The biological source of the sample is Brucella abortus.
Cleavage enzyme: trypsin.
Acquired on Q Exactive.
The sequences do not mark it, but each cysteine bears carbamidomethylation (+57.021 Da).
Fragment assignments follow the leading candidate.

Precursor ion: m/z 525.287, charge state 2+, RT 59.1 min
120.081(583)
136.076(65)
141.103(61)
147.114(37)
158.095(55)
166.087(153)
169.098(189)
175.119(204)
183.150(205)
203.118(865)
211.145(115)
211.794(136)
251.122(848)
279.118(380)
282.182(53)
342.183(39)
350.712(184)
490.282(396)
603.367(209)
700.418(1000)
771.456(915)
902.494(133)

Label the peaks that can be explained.
120.081 = immonium F; 141.103 = AP-CO internal; 158.095 = y1-NH3; 169.098 = AP internal; 175.119 = y1; 183.150 = PI-CO internal; 211.145 = PI internal; 251.122 = a2; 279.118 = b2; 282.182 = API internal; 342.183 = PIM internal; 350.712 = y6^2; 490.282 = y4; 603.367 = y5; 700.418 = y6; 771.456 = y7; 902.494 = y8

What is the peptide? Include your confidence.
FMAPIMLAR (0.99)

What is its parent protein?
Oxidoreductase, short chain dehydrogenase/reductase family (BruAb1_0113, Q57FQ5), residues 140 to 148.

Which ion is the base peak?
The peak at m/z 700.418 is the ion y6, which here means the last 6 residues (PIMLAR), charge 1+.